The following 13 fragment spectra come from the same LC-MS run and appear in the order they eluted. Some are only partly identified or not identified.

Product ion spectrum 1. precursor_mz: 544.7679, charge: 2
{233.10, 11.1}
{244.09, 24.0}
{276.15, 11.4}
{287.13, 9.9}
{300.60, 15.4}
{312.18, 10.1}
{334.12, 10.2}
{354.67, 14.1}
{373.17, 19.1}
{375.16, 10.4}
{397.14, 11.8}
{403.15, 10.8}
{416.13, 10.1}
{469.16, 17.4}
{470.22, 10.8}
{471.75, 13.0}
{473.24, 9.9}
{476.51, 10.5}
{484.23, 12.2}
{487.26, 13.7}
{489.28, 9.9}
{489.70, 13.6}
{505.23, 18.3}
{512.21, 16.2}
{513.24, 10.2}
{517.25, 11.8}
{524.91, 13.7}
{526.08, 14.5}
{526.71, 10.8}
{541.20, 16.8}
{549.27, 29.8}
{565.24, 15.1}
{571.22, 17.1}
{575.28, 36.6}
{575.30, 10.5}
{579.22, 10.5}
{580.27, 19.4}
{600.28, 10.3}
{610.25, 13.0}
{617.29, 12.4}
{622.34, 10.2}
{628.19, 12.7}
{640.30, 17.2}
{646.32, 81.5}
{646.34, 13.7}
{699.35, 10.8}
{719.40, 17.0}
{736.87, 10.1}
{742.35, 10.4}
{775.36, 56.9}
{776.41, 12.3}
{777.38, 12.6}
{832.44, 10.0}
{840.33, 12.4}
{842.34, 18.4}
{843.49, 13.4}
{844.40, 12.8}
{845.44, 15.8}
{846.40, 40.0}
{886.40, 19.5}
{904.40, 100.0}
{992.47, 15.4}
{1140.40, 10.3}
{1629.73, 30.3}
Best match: AIEEAAEAER (prob. 85%)
Modifications: none | Theoretical neutral mass: 1087.5146 Da | Backbone bonds with an ion: 4 of 9 | Taxon: Schizosaccharomyces pombe | Measured neutral mass: 1087.521 Da
Peaks accounted for: y2-NH3 = 287.13 | y5 = 575.28 | y6 = 646.32 | y7 = 775.36 | y8-H2O = 886.40 | y8 = 904.40

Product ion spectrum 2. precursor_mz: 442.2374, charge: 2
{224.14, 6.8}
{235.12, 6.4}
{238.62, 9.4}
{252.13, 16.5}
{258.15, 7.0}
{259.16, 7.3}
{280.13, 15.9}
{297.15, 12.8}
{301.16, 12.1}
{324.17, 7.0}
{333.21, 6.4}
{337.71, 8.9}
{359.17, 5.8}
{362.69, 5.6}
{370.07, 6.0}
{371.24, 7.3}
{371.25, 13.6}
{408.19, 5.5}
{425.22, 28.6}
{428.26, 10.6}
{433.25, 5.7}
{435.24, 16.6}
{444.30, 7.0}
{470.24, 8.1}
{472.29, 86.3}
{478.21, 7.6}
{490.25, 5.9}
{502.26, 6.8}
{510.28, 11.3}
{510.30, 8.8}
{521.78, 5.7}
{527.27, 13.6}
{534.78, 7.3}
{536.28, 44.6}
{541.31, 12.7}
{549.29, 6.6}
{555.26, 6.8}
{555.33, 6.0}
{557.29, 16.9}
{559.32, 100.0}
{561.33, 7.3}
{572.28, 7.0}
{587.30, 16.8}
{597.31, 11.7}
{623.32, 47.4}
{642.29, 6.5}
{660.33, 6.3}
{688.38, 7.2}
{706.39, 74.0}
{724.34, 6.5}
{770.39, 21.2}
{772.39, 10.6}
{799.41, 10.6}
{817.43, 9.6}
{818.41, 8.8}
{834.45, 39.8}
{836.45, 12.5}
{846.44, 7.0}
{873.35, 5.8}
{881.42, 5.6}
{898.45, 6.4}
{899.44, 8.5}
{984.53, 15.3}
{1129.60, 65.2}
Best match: LKMYNSK (prob. 40%)
Measured neutral mass: 882.460 Da
Peaks accounted for: b4 = 536.28 | y5 = 642.29 | y6 = 770.39

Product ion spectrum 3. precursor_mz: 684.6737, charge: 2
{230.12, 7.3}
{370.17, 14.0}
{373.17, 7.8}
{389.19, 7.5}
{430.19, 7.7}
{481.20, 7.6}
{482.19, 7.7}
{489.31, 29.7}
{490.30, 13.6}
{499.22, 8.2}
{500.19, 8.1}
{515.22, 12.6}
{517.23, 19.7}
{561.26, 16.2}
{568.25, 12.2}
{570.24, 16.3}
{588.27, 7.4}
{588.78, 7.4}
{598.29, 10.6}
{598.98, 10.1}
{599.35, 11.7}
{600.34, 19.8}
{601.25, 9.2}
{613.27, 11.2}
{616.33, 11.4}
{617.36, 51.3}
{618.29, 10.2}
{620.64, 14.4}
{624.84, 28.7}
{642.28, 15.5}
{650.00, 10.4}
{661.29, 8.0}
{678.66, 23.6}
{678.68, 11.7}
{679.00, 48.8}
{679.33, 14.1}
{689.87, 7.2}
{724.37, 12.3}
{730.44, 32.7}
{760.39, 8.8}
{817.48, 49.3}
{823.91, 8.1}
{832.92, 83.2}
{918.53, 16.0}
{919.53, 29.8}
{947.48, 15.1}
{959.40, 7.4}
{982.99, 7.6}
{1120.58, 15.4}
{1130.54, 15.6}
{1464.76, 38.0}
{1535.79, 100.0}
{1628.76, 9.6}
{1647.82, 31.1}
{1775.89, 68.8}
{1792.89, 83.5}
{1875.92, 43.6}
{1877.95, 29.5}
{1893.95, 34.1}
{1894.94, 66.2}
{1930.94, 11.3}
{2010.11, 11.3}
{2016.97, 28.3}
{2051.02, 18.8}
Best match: no reliable match
Measured neutral mass: 1367.333 Da

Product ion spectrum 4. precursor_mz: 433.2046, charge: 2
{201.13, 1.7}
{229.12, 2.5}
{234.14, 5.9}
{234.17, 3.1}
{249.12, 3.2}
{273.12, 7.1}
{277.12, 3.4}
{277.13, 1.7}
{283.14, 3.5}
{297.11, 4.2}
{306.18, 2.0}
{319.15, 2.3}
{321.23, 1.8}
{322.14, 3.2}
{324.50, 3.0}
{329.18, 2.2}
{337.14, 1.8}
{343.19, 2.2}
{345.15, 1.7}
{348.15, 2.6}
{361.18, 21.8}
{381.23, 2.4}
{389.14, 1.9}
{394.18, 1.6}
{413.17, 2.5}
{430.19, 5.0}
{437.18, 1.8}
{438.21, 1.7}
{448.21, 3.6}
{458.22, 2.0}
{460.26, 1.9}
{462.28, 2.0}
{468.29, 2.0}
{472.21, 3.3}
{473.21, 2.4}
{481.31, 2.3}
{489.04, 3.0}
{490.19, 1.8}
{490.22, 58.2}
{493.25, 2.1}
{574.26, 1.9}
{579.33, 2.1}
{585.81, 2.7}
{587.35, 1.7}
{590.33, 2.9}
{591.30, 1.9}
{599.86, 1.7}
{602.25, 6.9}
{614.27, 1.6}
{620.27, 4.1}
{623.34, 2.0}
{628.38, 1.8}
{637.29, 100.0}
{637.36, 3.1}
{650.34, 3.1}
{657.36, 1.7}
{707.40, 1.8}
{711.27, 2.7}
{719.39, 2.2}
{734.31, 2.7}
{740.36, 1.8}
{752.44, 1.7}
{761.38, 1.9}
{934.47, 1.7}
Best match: DLFEADR (prob. 40%)
Measured neutral mass: 864.395 Da
Peaks accounted for: b2 = 229.12 | internal FE-CO = 249.12 | y2-NH3 = 273.12 | internal FE = 277.12 | y5^2 = 319.15 | internal FEA = 348.15 | y3 = 361.18 | y4-H2O = 472.21 | y4 = 490.22 | y5 = 637.29

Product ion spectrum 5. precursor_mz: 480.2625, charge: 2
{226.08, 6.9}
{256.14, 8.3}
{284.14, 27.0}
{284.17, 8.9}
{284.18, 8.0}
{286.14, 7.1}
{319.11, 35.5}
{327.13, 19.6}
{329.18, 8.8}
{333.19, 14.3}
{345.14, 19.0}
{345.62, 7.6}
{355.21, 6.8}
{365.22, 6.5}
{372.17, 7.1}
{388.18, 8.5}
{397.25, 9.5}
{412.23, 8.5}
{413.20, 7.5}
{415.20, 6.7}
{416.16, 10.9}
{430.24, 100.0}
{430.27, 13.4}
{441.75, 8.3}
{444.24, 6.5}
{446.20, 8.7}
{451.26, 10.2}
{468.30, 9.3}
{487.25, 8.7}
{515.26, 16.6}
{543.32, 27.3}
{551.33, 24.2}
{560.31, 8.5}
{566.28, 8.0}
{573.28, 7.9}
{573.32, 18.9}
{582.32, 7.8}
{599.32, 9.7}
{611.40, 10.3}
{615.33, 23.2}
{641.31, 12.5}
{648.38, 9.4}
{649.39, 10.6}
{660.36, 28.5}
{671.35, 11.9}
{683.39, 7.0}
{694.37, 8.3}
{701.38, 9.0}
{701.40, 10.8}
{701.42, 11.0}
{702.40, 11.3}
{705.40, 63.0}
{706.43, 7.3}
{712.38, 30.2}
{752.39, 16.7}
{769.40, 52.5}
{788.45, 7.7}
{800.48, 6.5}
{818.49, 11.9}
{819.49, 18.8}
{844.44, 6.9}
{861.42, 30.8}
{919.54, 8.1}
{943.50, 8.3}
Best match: WLSPVETK (prob. 55%)
Measured neutral mass: 958.510 Da
Peaks accounted for: y5 = 573.32 | y6 = 660.36 | b6-H2O = 694.37 | b6 = 712.38

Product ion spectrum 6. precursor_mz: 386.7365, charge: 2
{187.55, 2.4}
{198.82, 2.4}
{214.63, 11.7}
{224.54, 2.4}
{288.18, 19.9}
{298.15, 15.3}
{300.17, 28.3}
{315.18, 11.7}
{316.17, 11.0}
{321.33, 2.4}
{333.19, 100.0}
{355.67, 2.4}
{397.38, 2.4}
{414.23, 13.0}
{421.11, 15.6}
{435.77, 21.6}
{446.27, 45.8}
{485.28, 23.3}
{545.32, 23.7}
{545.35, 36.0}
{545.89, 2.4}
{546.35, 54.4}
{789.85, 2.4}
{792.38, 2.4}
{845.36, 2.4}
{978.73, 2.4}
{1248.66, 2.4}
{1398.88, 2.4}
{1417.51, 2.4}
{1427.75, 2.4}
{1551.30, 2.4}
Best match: GGIVLWK (prob. 75%)
Measured neutral mass: 771.458 Da
Peaks accounted for: internal LW = 300.17 | y2-H2O = 315.18 | y2-NH3 = 316.17 | y2 = 333.19 | y3 = 446.27 | y4 = 545.35

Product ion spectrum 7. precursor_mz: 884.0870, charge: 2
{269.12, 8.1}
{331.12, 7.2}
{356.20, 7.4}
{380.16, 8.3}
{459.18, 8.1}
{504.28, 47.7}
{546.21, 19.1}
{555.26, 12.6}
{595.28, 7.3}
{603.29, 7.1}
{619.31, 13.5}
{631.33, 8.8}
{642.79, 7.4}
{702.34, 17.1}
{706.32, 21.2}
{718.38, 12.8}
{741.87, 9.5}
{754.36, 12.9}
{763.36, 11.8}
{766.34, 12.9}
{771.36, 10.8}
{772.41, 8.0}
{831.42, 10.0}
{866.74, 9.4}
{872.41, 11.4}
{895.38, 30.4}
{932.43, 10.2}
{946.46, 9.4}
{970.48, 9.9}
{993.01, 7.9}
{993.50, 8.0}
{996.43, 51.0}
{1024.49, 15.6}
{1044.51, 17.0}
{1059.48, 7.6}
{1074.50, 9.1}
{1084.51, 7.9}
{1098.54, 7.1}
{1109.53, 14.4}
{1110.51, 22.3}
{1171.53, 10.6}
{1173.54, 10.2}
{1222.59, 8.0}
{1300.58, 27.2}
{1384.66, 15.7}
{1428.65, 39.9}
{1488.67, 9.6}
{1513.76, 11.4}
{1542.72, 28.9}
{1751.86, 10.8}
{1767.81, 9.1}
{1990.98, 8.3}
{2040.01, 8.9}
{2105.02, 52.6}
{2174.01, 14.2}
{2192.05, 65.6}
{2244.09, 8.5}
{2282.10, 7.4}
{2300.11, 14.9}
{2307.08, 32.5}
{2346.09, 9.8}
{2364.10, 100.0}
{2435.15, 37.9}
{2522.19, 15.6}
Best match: unassigned
Measured neutral mass: 1766.159 Da

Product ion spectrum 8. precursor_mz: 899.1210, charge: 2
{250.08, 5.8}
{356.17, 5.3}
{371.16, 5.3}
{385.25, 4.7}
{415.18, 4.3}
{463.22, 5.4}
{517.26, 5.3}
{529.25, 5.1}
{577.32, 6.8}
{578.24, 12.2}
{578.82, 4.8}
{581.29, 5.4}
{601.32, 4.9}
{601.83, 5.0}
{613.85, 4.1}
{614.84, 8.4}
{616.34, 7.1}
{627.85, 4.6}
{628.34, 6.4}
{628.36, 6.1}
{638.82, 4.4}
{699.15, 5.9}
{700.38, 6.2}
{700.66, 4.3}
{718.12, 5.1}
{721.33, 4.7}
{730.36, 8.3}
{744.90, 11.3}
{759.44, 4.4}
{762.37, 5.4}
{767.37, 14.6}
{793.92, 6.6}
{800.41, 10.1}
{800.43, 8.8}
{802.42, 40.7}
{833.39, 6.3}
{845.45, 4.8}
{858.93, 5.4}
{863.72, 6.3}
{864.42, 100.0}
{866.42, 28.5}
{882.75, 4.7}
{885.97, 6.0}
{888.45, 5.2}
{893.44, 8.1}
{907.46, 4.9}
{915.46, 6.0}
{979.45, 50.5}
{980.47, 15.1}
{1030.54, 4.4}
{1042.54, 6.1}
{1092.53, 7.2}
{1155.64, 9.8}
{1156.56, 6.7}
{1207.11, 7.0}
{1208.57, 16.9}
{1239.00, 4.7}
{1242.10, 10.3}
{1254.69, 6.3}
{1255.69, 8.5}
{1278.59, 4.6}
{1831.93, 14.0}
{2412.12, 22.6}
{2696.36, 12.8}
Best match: no confident match
Measured neutral mass: 1796.227 Da

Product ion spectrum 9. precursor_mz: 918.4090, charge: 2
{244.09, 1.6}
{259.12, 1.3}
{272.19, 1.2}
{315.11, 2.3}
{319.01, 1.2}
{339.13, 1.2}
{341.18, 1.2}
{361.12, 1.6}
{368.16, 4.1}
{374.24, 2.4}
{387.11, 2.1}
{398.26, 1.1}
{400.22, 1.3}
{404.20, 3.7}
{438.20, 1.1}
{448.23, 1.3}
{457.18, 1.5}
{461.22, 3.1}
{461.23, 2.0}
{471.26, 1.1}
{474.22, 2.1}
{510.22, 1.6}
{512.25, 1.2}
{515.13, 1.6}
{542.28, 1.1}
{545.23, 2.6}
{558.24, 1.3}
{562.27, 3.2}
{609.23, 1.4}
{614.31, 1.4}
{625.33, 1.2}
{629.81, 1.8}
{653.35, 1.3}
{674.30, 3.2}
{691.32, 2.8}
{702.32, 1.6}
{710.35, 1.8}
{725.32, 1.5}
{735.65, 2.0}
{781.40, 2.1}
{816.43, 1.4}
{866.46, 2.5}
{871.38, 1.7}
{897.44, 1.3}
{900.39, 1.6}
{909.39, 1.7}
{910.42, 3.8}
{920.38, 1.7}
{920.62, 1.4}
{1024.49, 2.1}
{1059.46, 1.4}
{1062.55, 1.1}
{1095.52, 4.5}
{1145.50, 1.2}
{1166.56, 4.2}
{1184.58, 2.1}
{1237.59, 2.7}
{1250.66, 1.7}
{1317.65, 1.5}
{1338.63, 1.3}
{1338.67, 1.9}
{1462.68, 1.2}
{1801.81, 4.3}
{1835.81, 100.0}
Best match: NSC[+57.0215]RVYLMSHNEPQT (prob. 35%)
Measured neutral mass: 1834.803 Da
Peaks accounted for: y4-NH3 = 457.18 | y4 = 474.22 | y6 = 725.32 | prec-H2O^2 = 909.39 | b8 = 1024.49 | prec = 1835.81

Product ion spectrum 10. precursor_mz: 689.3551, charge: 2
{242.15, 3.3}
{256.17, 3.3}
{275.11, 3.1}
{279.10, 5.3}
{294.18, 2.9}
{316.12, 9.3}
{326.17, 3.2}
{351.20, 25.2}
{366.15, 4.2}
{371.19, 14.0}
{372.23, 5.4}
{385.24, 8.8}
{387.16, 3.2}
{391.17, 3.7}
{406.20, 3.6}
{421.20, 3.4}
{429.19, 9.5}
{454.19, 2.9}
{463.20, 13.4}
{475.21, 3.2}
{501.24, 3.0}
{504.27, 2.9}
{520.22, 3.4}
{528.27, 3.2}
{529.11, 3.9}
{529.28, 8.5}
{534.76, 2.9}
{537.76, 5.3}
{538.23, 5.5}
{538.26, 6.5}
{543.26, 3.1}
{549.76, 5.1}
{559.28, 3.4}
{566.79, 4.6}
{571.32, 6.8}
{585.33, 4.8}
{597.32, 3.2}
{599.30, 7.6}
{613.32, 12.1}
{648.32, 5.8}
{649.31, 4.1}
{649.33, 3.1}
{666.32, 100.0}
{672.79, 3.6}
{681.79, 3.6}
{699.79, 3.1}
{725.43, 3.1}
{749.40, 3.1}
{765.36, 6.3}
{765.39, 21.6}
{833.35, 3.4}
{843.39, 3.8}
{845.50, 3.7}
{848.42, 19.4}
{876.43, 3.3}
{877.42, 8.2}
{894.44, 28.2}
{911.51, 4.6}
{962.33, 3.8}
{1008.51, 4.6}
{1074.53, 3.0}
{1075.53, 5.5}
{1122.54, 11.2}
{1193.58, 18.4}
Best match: none found
Measured neutral mass: 1376.696 Da

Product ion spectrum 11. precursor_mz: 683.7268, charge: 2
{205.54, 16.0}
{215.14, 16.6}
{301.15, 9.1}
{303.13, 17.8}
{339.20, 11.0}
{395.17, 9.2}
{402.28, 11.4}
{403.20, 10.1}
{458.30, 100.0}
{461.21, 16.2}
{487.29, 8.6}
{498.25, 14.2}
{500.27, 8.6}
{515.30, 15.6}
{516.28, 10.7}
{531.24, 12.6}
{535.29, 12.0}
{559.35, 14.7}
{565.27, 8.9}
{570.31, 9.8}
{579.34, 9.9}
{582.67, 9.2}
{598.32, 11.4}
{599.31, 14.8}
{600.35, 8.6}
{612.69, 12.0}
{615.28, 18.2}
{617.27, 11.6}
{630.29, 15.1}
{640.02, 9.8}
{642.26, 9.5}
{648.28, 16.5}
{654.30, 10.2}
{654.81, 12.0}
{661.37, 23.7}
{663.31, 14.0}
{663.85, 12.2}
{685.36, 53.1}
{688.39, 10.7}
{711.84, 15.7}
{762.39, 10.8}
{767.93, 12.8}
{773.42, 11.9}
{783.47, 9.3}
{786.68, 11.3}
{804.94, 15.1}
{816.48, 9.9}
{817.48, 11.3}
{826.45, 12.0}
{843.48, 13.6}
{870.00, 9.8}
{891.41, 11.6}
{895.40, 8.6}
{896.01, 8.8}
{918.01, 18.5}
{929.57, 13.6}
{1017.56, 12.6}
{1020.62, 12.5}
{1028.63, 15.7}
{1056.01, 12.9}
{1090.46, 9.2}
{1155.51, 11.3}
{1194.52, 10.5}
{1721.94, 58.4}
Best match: none found
Measured neutral mass: 1365.439 Da

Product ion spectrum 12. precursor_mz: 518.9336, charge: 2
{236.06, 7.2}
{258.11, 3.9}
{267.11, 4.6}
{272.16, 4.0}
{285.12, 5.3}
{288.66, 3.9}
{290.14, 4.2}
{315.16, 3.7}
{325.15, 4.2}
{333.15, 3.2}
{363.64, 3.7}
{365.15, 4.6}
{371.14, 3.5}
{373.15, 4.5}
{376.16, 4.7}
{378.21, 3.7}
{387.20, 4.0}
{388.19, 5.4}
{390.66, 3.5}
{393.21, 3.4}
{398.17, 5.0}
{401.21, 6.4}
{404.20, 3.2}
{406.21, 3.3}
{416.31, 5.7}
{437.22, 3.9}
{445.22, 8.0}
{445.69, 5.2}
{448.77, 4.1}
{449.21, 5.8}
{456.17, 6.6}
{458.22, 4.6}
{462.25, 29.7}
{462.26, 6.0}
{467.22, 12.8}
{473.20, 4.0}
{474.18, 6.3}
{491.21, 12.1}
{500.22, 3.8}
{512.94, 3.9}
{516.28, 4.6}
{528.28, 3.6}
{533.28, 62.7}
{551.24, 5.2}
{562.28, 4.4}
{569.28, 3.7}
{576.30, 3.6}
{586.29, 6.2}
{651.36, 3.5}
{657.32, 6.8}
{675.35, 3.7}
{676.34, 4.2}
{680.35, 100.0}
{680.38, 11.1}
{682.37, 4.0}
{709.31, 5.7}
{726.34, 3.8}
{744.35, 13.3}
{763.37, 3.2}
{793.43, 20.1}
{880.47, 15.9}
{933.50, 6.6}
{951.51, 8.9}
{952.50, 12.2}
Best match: unidentified
Measured neutral mass: 1035.853 Da

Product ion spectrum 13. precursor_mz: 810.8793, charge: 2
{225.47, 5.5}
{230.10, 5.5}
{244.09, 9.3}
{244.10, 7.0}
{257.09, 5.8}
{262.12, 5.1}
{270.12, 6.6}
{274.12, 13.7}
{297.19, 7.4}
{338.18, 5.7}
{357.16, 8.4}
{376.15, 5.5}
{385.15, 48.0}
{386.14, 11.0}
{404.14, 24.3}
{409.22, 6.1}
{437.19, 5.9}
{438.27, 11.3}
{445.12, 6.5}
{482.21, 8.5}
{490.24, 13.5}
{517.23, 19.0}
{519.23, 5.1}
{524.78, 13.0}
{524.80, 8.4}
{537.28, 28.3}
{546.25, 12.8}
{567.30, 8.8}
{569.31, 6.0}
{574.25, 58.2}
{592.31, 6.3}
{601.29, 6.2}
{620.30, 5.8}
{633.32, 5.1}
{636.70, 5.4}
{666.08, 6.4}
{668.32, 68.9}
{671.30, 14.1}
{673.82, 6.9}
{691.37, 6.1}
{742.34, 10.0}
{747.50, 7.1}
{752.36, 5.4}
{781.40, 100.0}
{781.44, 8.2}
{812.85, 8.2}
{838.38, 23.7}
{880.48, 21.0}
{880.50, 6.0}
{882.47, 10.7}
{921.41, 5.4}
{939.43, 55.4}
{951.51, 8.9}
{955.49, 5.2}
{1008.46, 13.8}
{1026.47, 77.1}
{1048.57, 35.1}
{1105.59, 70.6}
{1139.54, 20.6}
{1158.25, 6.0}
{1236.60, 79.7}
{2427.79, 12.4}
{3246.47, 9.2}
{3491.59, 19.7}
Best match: VSSKESFNM[+15.9949]LGYDK (prob. 30%)
Measured neutral mass: 1619.744 Da
Peaks accounted for: b6-NH3 = 601.29 | b12-H2O^2 = 671.30 | y6 = 742.34 | y13-H2O^2 = 752.36 | y7-H2O = 838.38 | b9-H2O = 1008.46 | b9 = 1026.47 | b10 = 1139.54

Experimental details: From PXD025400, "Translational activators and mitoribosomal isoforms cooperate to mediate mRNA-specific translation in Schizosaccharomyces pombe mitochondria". Sample organism: Schizosaccharomyces pombe 927. Anti-cMyc immunoprecipitation from mitochondria (Mg2+), short SDS-PAGE migration, Coomassie staining, in-gel trypsin digestion; nanoElute C18 Aurora column 100 min gradient, timsTOF Pro PASEF DDA, m/z 100-1700. The sample: material: mitochondria; extract: anti-cMyc immunoprecipitate. Digestion enzyme: trypsin. Instrument | timsTOF Pro.